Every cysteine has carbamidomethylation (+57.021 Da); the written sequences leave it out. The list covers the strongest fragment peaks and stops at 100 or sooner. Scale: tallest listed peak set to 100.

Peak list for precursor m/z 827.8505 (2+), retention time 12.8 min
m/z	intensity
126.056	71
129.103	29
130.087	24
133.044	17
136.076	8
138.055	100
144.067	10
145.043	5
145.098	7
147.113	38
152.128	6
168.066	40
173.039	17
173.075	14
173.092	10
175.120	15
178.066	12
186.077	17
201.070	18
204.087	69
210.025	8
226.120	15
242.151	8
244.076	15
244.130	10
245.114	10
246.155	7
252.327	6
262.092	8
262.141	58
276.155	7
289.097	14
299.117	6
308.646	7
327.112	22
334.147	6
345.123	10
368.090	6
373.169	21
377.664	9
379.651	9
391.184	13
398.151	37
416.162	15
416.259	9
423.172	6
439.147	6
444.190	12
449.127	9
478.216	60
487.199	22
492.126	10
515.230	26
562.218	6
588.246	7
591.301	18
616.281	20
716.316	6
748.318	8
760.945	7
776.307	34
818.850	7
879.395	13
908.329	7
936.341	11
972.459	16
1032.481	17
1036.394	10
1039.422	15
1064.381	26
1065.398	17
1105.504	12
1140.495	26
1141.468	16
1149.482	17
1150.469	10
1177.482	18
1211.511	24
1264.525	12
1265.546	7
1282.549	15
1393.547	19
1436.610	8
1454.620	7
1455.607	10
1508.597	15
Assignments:
m/z 147.113: y_1
m/z 262.141: y_2
m/z 391.184: y_3
m/z 478.216: y_4
m/z 591.301: y_5
m/z 879.395: y_7
m/z 1039.422: y_8
m/z 1211.511: y_10
m/z 1282.549: y_11
m/z 1436.610: y_13
m/z 444.190: b_5
m/z 515.230: b_6
m/z 616.281: b_7
m/z 776.307: b_8
m/z 936.341: b_9
m/z 1177.482: b_11
m/z 1264.525: b_12
m/z 1393.547: b_13
m/z 1508.597: b_14
m/z 129.103: y_1-H2O
m/z 130.087: y_1-NH3
m/z 244.130: y_2-H2O
m/z 245.114: y_2-NH3
m/z 373.169: y_3-H2O
m/z 562.218: y_9-NH3 2+
m/z 201.070: b_2-H2O
m/z 226.120: b_3-CH4SO
m/z 748.318: a_8
m/z 1149.482: a_11
m/z 818.850: prec-H2O 2+
m/z 449.127: CCQ internal
m/z 133.044: immonium C(cam)
Suggested sequence: M[Oxidation]AAT[Dehydrated]AATCCQLSEDK
Chance of being right: 0.45
Other possibilities: something else [0.55]

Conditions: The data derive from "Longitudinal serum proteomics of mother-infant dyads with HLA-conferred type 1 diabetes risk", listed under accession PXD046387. The sample under study is from Homo sapiens. Sample conditions: material: cord blood serum; clinical group: HLA-conferred type 1 diabetes risk; time: birth. Proteins were subjected to digestion with trypsin. Acquisition details: instrument Q Exactive HF, fragmentation HCD.